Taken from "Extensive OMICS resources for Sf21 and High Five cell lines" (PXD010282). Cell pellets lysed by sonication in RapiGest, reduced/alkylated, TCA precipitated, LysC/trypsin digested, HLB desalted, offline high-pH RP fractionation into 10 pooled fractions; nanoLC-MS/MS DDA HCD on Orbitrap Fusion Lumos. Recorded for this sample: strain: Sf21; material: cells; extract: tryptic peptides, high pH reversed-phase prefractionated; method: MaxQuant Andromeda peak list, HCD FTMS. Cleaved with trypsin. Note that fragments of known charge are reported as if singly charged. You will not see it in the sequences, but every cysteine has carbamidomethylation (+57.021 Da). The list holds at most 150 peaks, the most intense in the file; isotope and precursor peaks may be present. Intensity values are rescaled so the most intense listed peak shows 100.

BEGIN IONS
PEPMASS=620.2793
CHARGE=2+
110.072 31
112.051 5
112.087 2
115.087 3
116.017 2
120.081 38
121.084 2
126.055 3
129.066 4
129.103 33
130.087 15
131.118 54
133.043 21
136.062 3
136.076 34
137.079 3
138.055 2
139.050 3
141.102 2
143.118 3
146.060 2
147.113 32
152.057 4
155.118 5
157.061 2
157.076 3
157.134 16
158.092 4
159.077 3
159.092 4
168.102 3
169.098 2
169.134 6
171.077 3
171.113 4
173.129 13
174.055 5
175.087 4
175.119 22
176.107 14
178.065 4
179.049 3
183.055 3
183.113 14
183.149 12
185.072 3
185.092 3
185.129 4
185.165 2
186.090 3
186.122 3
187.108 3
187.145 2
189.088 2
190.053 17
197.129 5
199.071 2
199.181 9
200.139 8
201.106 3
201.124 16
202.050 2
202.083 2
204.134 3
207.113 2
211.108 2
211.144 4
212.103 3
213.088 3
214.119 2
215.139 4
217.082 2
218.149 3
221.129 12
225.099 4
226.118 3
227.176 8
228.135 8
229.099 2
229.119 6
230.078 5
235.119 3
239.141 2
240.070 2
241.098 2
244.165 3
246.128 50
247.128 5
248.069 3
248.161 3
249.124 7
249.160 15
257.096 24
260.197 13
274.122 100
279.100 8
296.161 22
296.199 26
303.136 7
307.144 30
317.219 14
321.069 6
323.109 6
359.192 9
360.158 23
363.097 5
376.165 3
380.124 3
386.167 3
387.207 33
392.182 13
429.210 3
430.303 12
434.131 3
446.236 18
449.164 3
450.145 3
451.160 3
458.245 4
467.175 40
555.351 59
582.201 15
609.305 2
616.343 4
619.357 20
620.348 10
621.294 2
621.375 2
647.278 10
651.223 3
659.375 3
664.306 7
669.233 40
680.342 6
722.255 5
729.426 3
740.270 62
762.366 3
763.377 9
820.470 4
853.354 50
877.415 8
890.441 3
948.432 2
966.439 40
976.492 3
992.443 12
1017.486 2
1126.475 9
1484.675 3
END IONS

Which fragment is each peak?
y1 (147.113), y2 (307.144), y3 (467.175), y4 (582.201), y5 (669.233), y6 (740.270), y7 (853.354), y8 (966.439), y9 (1126.475), b2 (274.122), b3 (387.207), y1-H2O (129.103), y1-NH3 (130.087), y3-H2O (449.164), y3-NH3 (450.145), y5-H2O (651.223), y6-H2O (722.255), y8-H2O (948.432), a2 (246.128), internal-SDC (363.097), internal-CLLA (458.245), immonium C(cam) (133.043), a2 isotope (247.128)

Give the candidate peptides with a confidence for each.
ICLLASDCCK (prob. 99%)

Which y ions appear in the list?
y1, y2, y3, y4, y5, y6, y7, y8 and y9.

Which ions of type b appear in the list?
b2 and b3.